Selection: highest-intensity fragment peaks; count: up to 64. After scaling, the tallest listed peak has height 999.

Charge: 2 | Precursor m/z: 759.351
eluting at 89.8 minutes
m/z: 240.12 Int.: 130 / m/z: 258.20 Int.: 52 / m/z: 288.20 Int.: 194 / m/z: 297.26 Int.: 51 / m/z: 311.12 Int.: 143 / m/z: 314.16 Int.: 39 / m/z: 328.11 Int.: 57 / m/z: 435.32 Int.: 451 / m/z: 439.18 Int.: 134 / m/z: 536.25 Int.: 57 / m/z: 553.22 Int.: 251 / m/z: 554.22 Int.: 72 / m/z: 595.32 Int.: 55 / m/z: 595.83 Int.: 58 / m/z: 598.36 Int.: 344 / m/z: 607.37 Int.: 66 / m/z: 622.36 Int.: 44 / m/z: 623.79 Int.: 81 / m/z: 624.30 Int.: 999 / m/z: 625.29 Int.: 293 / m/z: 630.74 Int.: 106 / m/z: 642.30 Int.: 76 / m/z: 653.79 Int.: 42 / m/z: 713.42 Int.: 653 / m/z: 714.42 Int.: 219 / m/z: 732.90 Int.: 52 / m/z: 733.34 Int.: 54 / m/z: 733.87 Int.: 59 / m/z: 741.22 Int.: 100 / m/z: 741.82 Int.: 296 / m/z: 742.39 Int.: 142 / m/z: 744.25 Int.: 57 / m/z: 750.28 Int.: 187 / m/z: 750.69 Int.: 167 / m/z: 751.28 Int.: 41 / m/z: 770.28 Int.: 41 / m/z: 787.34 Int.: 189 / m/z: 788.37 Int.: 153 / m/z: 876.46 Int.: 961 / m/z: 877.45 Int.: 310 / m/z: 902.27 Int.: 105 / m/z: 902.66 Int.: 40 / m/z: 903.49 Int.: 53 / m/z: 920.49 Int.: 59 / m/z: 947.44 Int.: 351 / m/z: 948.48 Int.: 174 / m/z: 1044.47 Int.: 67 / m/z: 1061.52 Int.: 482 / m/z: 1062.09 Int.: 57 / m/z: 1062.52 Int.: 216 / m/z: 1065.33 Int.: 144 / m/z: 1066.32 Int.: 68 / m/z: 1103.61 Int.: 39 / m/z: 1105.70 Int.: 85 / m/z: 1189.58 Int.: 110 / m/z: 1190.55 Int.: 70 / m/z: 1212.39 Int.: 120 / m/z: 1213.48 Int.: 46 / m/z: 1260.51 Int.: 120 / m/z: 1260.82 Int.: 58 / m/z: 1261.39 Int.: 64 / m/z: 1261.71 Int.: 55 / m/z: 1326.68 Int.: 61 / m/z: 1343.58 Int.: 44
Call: EQAQNAYDYFLR, probability 99%
Intensity explained: 69%
Backbone bonds with an ion: 10 of 11
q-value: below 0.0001
Protein's organism: Prymnesium parvum
Neutral mass: 1516.687 Da
Order taken from the database: E1-Q2
Fragment matches:
ion	m/z
y2	288.20
y3	435.32
y4	598.36
y5	713.42
y6	876.46
y7	947.44
y8	1061.52
y9	1189.58
y9^2+	595.32
y10	1260.51
y10^2+	630.74
b2	258.20
b6	642.30
b8	920.49
b11	1343.58
y8-NH3	1044.47
b2-H2O	240.12
b3-H2O	311.12
b4-H2O	439.18
b5-H2O	553.22
b6-H2O	624.30
b7-H2O	787.34
b11-NH3	1326.68
prec-H2O^2+	750.28
y5 13C	714.42
y6 13C	877.45
y7 13C	948.48
y9 13C	1190.55

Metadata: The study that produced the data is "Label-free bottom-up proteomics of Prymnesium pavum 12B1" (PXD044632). In terms of species, the sample is from Prymnesium parvum. The protease used was trypsin. Measured on Orbitrap Fusion (CID). The fragment scans are low resolution (about ±0.5 m/z).